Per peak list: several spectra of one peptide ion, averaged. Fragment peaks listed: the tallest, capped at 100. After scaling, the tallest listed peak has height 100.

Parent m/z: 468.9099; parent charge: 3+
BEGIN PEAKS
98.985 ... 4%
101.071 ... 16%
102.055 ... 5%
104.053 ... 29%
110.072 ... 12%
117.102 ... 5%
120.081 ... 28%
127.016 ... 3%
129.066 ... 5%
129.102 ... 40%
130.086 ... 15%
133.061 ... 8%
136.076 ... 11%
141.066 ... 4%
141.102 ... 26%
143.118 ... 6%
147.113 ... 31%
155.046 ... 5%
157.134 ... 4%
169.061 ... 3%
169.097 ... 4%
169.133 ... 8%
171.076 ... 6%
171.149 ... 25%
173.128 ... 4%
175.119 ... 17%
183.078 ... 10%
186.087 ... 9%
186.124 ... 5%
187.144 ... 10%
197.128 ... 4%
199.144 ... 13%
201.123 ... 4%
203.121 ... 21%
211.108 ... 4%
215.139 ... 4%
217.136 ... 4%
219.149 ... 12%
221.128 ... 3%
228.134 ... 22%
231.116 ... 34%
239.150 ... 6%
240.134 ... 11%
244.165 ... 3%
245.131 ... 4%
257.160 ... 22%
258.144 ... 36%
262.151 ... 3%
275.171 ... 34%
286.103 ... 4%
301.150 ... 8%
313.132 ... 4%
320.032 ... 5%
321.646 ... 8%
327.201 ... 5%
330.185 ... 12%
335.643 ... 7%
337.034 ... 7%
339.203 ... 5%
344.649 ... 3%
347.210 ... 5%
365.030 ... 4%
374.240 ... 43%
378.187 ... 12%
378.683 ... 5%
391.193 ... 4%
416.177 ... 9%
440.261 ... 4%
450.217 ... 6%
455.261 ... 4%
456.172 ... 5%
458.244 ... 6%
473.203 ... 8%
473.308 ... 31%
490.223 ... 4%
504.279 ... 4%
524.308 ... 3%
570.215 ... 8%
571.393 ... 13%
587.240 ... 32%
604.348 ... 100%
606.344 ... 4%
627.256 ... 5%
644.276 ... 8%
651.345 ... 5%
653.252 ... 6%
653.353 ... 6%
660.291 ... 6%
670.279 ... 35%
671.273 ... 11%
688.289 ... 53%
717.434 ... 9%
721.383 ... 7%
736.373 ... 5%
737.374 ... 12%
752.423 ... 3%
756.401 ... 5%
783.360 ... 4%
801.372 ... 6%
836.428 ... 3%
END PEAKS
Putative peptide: [Carbamidomethyl]-KDDGNTIMVVQK
Confidence: 85%
Other possibilities: K[Carbamidomethyl]DDGNTIMVVQK 10%
The peaks do not settle the modification site.
PTMs: carbamidomethylation on the N-terminus | Bonds covered: 11 of 11 | Species: Escherichia coli
Fragment annotation for the leading candidate:
m/z 101.071: imm Q
m/z 104.053: imm M
m/z 129.102: y1-H2O
m/z 130.086: y1-NH3
m/z 147.113: y1
m/z 171.149: internal VV-CO
m/z 186.124: b1
m/z 187.144: internal TI-CO
m/z 197.128: internal TI-H2O
m/z 199.144: internal VV
m/z 203.121: internal MV-CO
m/z 215.139: internal TI
m/z 217.136: internal IM-CO
m/z 228.134: internal VQ
m/z 231.116: internal MV
m/z 245.131: internal IM
m/z 257.160: y2-H2O
m/z 258.144: y2-NH3
m/z 275.171: y2
m/z 301.150: b2
m/z 327.201: internal VVQ
m/z 330.185: internal MVV
m/z 335.643: b6-H2O++
m/z 344.649: b6++
m/z 374.240: y3
m/z 416.177: b3
m/z 456.172: b4-NH3
m/z 458.244: internal MVVQ
m/z 473.203: b4
m/z 473.308: y4
m/z 570.215: b5-NH3
m/z 587.240: b5
m/z 604.348: y5
m/z 660.291: a6
m/z 670.279: b6-H2O
m/z 671.273: b6-H2O isotope
m/z 688.289: b6
m/z 717.434: y6
m/z 783.360: b7-H2O
m/z 801.372: b7

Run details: The sample was obtained from Escherichia coli. Fragmentation = HCD.